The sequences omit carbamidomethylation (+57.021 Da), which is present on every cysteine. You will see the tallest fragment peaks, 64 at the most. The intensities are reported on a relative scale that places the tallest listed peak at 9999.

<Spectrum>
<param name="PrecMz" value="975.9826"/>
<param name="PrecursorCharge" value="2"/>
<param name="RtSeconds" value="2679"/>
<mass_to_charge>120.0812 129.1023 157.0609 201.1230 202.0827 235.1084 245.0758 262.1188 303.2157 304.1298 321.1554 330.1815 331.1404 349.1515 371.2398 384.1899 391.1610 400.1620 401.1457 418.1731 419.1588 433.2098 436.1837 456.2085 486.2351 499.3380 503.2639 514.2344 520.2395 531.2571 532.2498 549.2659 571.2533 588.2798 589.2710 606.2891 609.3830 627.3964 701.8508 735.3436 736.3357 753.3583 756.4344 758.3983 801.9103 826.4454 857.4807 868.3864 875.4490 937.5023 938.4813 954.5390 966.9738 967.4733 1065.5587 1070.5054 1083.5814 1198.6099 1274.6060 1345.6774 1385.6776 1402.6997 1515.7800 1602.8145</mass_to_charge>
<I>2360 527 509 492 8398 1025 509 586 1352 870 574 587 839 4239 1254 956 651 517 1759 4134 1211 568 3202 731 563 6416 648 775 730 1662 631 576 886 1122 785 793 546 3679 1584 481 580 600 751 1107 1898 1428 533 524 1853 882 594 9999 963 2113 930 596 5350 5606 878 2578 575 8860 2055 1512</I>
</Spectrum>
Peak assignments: [(303.22, "y2"), (499.34, "y4"), (627.40, "y5"), (756.43, "y6"), (857.48, "y7"), (954.54, "y8"), (1083.58, "y9"), (1198.61, "y10"), (1345.68, "y11"), (1402.70, "y12"), (701.85, "y12 2+"), (1515.78, "y13"), (758.40, "y13 2+"), (1602.81, "y14"), (801.91, "y14 2+"), (875.45, "y15 2+"), (202.08, "b2"), (349.15, "b3"), (436.18, "b4"), (549.27, "b5"), (606.29, "b6"), (753.36, "b7"), (868.39, "b8"), (129.10, "y1-H2O"), (1385.68, "y12-NH3"), (331.14, "b3-H2O"), (418.17, "b4-H2O"), (419.16, "b4-NH3"), (531.26, "b5-H2O"), (588.28, "b6-H2O"), (735.34, "b7-H2O"), (736.34, "b7-NH3"), (321.16, "a3"), (966.97, "precursor-H2O 2+"), (967.47, "precursor-NH3 2+"), (201.12, "SL internal"), (235.11, "FS internal"), (245.08, "DE internal"), (262.12, "NF internal"), (433.21, "LGFD internal"), (456.21, "PTEQ internal"), (120.08, "Imm-F")]
Matches:
1) SNFSLGFDEPTEQPVRK, 99%
PTMs: none
Molecular formula: C86H131N23O29
Precursor error: +1.2 ppm
Precursor neutral mass: 1949.951 Da
Order not shown by the fragments: S1-N2, P14-V15, R16-K17

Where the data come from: organism=Homo sapiens. These are HCD spectra.